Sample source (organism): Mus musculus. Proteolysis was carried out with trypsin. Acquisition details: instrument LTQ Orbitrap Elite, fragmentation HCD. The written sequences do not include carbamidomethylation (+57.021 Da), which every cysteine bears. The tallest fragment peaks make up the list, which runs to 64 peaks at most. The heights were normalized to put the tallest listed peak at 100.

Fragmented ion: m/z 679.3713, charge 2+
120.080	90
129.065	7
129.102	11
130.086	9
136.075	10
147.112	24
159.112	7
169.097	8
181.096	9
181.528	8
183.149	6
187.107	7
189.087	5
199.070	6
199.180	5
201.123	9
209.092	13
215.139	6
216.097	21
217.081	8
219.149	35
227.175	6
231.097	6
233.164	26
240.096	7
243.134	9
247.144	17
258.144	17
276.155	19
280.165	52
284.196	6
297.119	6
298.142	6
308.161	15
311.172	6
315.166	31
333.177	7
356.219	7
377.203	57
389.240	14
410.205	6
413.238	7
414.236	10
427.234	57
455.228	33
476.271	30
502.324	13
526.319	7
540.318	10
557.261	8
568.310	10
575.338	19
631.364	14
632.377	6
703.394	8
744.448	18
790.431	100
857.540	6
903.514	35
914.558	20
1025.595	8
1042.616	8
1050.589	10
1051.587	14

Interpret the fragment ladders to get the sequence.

Precursor m/z = 679.3713, charge = 2+, neutral mass = 1356.728 Da.

y series (read from the C-terminus; start 19.018, water plus a proton):
y1 147.112: +128.094 = K
y2 276.155: +129.043 = E
y3 377.203: +101.048 = T
y4 476.271: +99.068 = V
y5 575.338: +99.067 = V
y6 703.394: +128.056 = Q
y7 790.431: +87.037 = S
y8 903.514: +113.083 = L/I
y9 1050.589: +147.075 = F
Interval from the last y ion to the full peptide (MH+): 307.15 = an unassigned stretch

b series, N-terminal end first, starting from the mass of a proton (1.007):
b2 209.092: +208.085 = a gap that may be A + H (this step gives no order)
b3 308.161: +99.069 = V
b4 455.228: +147.067 = F
b5 568.310: +113.082 = L/I

Sequence with mass gaps: <gap 208.085>VFLSQVVTEK. Each L may be isoleucine.

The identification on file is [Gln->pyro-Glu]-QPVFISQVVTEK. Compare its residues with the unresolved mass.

- [Gln->pyro-Glu]-QP: calculated 208.085, observed 208.085
The peptide's calculated mass is 1356.729 Da.

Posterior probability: 99%
Annotated peaks: 120.080 = imm F, 129.102 = y_1-H2O, 130.086 = y_1-NH3, 147.112 = y_1, 181.096 = a_2, 201.123 = internal IS, 209.092 = b_2, 216.097 = internal SQ, 219.149 = internal VF-CO, 231.097 = internal TE, 247.144 = internal VF, 258.144 = y_2-H2O, 276.155 = y_2, 280.165 = a_3, 308.161 = b_3, 315.166 = internal SQV, 377.203 = y_3, 414.236 = internal SQVV, 427.234 = a_4, 455.228 = b_4, 476.271 = y_4, 540.318 = a_5, 568.310 = b_5, 575.338 = y_5, 703.394 = y_6, 790.431 = y_7, 903.514 = y_8, 1050.589 = y_9, 1051.587 = y_9 isotope
Another precursor seems to contribute: VSEQGLIEILEK/2 at m/z 679.38, with 187.107 = b_2, 389.240 = y_3, 502.324 = y_4, 631.364 = y_5, 744.448 = y_6, 914.558 = y_8, 1042.616 = y_9